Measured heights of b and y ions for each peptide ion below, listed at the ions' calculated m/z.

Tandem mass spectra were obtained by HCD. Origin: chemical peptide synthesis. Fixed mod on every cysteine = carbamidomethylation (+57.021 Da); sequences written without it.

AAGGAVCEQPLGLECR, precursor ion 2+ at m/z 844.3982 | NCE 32
> 143.081	3 [b2+]
> 175.119	5 [y1+]
> 200.103	1 [b3+]
> 257.124	21 [b4+]
> 328.162	30 [b5+]
> 335.150	16 [y2+]
> 427.230	9 [b6+]
> 464.192	12 [y3+]
> 587.261	2 [b7+]
> 631.287	1 [y10++]
> 634.298	24 [y5+]
> 716.303	3 [b8+]
> 747.382	5 [y6+]
> 844.435	100 [y7+]
> 972.493	21 [y8+]
> 1101.536	23 [y9+]
> 1261.566	57 [y10+]
> 1360.635	19 [y11+]
> 1431.672	2 [y12+]
> 1545.715	2 [y14+]

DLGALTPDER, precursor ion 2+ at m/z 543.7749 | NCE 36
> 175.119	18 [y1+]
> 229.118	45 [b2+]
> 286.140	71 [b3+]
> 304.162	100 [y2+]
> 357.177	24 [b4+]
> 419.188	4 [y3+]
> 470.261	3 [b5+]
> 516.241	47 [y4+]
> 617.289	53 [y5+]
> 730.373	57 [y6+]
> 801.410	15 [y7+]
> 858.432	95 [y8+]

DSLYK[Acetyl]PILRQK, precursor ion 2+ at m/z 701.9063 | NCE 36
> 147.113	3 [y1+]
> 203.066	4 [b2+]
> 316.150	12 [b3+]
> 377.750	3 [y6++]
> 431.272	4 [y3+]
> 462.803	3 [y7++]
> 479.214	3 [b4+]
> 544.357	6 [y4+]
> 657.441	4 [y5+]
> 754.493	100 [y6+]
> 924.599	25 [y7+]
> 1087.662	17 [y8+]

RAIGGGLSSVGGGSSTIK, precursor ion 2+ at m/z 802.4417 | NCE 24
> 147.113	100 [y1+]
> 228.146	8 [b2+]
> 260.197	66 [y2+]
> 341.230	24 [b3+]
> 361.245	32 [y3+]
> 448.277	28 [y4+]
> 535.309	29 [y5+]
> 578.807	40 [b14++]
> 625.378	23 [b7+]
> 649.352	10 [y7+]
> 672.847	28 [b16++]
> 706.373	60 [y8+]
> 712.410	23 [b8+]
> 729.389	25 [b17++]
> 799.442	22 [b9+]
> 805.441	13 [y9+]
> 892.473	11 [y10+]
> 898.510	71 [b10+]
> 955.532	22 [b11+]
> 979.505	10 [y11+]
> 1012.553	14 [b12+]
> 1069.575	17 [b13+]
> 1156.607	19 [b14+]
> 1243.639	17 [b15+]
> 1344.687	47 [b16+]
> 1457.771	52 [b17+]